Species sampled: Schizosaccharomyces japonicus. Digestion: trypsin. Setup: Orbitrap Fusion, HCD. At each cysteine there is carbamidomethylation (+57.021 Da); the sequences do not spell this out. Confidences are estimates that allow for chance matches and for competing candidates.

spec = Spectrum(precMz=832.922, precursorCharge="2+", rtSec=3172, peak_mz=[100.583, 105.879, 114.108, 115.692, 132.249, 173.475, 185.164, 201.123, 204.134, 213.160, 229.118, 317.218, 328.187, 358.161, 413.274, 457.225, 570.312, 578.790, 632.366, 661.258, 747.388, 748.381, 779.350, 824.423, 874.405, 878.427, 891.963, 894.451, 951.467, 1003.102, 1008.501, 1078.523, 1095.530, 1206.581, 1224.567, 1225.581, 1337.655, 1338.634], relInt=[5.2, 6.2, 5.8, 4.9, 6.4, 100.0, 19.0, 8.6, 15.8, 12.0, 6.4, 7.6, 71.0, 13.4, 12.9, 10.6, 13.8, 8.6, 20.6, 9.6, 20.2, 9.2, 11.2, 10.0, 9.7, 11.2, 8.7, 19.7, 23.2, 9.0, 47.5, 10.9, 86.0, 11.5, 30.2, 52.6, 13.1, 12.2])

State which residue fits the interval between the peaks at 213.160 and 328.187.
Peak-to-peak difference 115.027; matches aspartate (D), residue mass 115.027.

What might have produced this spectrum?
VLDLESGGFDSDLLGK, probability 0.99

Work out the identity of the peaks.
y2 at 204.134; y3 at 317.218; y6 at 632.366; y7 at 747.388; y8 at 894.451; y9 at 951.467; y10 at 1008.501; y11 at 1095.530; y12 at 1224.567; y13 at 1337.655; b2 at 213.160; b3 at 328.187; b5 at 570.312; y4-17 at 413.274; a2 at 185.164; internal LD-28 at 201.123; internal LD at 229.118; internal DLE at 358.161

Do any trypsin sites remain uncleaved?
None.

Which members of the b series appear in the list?
b2, b3 and b5.

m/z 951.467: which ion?
m/z 951.467 corresponds to y9, i.e. the last 9 residues (GFDSDLLGK), charge 1+.

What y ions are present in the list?
y2, y3, y6, y7, y8, y9, y10, y11, y12 and y13.